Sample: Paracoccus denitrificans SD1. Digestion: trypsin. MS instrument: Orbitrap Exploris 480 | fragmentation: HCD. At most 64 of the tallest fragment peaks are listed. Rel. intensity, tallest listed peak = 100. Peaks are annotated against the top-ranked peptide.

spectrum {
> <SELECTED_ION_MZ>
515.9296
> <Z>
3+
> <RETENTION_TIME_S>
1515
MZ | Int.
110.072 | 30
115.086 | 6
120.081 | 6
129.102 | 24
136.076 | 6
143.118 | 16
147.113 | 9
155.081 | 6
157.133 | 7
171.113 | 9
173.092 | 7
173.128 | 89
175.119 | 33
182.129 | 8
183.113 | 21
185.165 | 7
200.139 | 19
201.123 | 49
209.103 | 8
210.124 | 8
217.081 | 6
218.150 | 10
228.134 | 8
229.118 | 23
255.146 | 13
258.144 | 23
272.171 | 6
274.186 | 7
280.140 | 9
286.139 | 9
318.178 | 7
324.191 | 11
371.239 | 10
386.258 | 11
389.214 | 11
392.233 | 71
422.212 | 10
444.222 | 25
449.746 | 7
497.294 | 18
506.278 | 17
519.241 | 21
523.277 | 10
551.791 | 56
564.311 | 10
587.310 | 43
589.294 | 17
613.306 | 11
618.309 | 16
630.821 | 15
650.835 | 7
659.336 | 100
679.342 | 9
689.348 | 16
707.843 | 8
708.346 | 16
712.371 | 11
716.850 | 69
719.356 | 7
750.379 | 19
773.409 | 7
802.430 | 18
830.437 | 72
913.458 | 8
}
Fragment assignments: 175.119 y1; 274.186 y2; 371.239 y3; 392.233 y7++; 449.746 y8++; 523.277 y9++; 551.791 y10++; 587.310 y11++; 630.821 y12++; 659.336 y13++; 716.850 y14++; 229.118 b2; 286.139 b3; 707.843 y14-H2O++; 201.123 a2; 258.144 a3; 120.081 immonium F
Ranked matches: {"LDGSAGFDGQARPVR": "99%"}
Modifications: none | Error: -1.7 ppm | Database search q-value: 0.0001
Probable second peptide in the scan: QVLAVGEDAK [z=2] - 147.113 y1; 218.150 y2; 228.134 b2; 519.241 y5; 618.309 y6; 689.348 y7; 802.430 y8